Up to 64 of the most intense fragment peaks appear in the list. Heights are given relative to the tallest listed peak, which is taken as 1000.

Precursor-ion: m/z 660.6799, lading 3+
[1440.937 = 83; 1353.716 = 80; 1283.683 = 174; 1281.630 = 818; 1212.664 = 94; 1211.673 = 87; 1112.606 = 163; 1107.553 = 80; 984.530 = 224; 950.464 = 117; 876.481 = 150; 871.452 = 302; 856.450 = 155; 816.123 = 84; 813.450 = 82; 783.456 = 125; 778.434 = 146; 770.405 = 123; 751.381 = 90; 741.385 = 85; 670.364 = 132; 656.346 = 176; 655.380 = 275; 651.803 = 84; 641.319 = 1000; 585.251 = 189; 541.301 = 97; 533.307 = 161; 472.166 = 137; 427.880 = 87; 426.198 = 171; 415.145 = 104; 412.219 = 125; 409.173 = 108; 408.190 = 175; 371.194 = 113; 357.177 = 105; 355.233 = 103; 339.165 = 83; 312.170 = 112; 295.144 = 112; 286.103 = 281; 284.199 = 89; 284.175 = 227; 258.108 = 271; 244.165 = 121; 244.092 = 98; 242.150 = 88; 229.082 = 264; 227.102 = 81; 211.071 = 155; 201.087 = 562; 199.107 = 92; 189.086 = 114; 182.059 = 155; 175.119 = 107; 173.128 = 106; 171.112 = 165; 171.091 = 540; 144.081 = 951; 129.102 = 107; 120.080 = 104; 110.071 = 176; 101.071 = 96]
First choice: (ac)-DAGEGLLAVQITDPEGKPK (confidence 99%)
Formula: C86H142N22O31
Calculated monoisotopic mass: 1979.0211 Da
Precursor mass error: -1.6 ppm
Matched intensity: 37%
Bond coverage: 12 of 18
From protein: Filamin-A (FLNA, P21333)
Protein positions: 1574-1592
Protein's organism: Homo sapiens
Residues the ladder does not order: D1-A2, L7-A8, P14-K17, P18-K19
Peak labels: imm(Q) at 101.071; y1-H2O at 129.102; a2 at 201.087; b2-H2O at 211.071; b2 at 229.082; internal GEG at 244.092; y2 at 244.165; a3 at 258.108; internal GLL at 284.199; b3 at 286.103; y3-NH3 at 355.233; internal GEGL at 357.177; internal PEGK at 412.219; b4 at 415.145; b5 at 472.166; y5-NH3 at 541.301; b6 at 585.251; y6 at 655.380; y7 at 770.405; y15²⁺ at 783.456; y8 at 871.452; y17²⁺ at 876.481; y9 at 984.530; y10 at 1112.606; y11 at 1211.673

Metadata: Sample species: Homo sapiens. Digestion protease: trypsin. MS2 fragmentation method: HCD.